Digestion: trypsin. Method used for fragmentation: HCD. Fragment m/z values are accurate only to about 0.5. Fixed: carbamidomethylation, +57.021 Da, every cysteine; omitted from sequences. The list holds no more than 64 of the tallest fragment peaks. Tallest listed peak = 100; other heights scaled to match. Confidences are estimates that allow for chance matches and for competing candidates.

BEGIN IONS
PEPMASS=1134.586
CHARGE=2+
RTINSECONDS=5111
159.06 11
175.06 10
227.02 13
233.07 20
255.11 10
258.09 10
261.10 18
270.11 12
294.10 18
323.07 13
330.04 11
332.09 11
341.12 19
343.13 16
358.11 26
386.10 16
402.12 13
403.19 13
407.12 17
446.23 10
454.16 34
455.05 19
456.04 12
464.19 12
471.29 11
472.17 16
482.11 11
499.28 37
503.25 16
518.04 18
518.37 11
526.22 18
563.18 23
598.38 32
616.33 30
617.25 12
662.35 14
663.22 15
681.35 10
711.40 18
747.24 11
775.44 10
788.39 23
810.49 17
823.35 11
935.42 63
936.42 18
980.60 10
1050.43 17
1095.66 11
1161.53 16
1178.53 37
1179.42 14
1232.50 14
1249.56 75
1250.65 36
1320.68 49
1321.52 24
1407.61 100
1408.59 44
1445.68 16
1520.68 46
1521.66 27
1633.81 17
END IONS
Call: YPSFADAASQADGLVIVGVLM(+15.99)K, 90%
Modifications: oxidation on M21; Formula: C102H162N24O32S; Bond coverage: 8 of 21; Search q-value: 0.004; Neutral mass: 2267.157 Da; Stretches of unproven order: Y1-P2, S3-D6, S9-V15, G18-V19, M21-K22
Peak annotations: y2 (294.10) | y3 (407.12) | y5 (563.18) | y6 (662.35) | y7 (775.44) | y14 (1445.68) | b2 (261.10) | b6 (681.35) | b8 (823.35) | b3-H2O (330.04) | b6-H2O (663.22) | a2 (233.07)